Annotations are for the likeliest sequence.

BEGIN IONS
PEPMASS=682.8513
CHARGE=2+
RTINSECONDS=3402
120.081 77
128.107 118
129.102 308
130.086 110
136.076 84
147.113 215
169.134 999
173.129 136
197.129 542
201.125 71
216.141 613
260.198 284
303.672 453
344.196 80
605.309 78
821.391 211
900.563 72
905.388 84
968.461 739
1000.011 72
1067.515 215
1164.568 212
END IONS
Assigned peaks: immonium F at 120.081; y1-H2O at 129.102; y1-NH3 at 130.086; y1 at 147.113; int(PV-CO) at 169.134; a2 at 173.129; int(PV) at 197.129; b2 at 201.125; y2 at 260.198; int(PVF) at 344.196; y5 at 605.309; y7 at 821.391; y8 at 968.461; y9 at 1067.515; y10 at 1164.568
Hits:
1. VTPVFTDTEDLK 99%
Modifications: none | Formula: C61H97N13O22 | Theoretical neutral mass: 1363.6871 Da | Error: +0.7 ppm | Backbone bonds with an ion: 7 of 11 | Taxon: Streptococcus mutans | Neutral mass: 1363.688 Da | Order taken from the database: V1-T2, T6-D7, T8-D10

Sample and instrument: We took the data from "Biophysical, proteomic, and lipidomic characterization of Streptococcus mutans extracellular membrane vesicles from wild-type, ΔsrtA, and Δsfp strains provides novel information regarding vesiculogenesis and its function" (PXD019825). The material is from Streptococcus mutans serotype C. The proteins underwent trypsin digestion. Spectrometer: Q Exactive HF.